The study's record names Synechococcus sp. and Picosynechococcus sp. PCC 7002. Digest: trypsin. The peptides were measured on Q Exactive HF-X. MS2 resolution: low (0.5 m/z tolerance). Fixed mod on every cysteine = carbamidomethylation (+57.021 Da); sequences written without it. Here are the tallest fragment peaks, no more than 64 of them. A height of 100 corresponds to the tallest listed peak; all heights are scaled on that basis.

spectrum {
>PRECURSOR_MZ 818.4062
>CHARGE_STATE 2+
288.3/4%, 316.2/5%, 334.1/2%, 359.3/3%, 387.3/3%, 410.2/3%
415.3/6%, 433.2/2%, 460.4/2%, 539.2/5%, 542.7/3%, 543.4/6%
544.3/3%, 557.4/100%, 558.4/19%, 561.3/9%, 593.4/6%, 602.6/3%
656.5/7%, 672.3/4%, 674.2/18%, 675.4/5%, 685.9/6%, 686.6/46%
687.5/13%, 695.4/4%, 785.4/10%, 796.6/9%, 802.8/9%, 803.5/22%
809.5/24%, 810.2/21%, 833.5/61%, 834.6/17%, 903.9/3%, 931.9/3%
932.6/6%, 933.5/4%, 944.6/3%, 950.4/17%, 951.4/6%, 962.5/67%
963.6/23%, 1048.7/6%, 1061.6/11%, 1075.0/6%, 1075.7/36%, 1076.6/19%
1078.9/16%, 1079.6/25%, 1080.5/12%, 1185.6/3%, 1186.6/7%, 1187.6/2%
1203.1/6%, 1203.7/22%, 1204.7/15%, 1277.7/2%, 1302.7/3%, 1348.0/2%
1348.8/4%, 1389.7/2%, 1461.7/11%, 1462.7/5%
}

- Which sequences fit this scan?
  MDSVQLEFEPTAIR
Reliability: 0.99

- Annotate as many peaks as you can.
  557.4 y(5), 962.5 y(8), 833.5 y(7), 686.6 y(6), 1075.7 y(9), 1079.6 b(9), 809.5 p-18^2, 963.6 y(8) isotope, 1203.7 y(10), 803.5 b(7), 558.4 y(5) isotope, 1076.6 y(9) isotope, 674.2 b(6), 834.6 y(7) isotope, 950.4 b(8), 1204.7 y(10) isotope, 687.5 y(6) isotope, 1080.5 b(9) isotope, 1461.7 b(13), 1061.6 b(9)-18, 785.4 b(7)-18, 561.3 b(5), 1186.6 y(10)-17, 656.5 b(6)-18, 951.4 b(8) isotope, 415.3 b(4)-18, 543.4 b(5)-18, 593.4 y(10)-18^2, 932.6 b(8)-18, 316.2 b(3)-18, 675.4 b(6) isotope, 1462.7 b(13) isotope, 288.3 y(2), 695.4 y(12)^2, 602.6 y(10)^2, 944.6 y(8)-18, 1302.7 y(11), 359.3 y(3), 433.2 b(4), 1187.6 y(10)-17 isotope, 460.4 y(4), 334.1 b(3), 1389.7 y(12), 1277.7 b(11)

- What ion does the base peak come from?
  m/z 557.4 = y(5); the last 5 residues (PTAIR), charge 1+.

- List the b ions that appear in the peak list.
  b3, b4, b5, b6, b7, b8, b9, b11 and b13.

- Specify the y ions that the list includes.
  y2, y3, y4, y5, y6, y7, y8, y9, y10, y11 and y12.

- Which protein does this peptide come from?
  ATP-dependent Clp protease ATP-binding subunit ClpX (clpX, B1XN45, Picosynechococcus sp.), residues 362 to 375.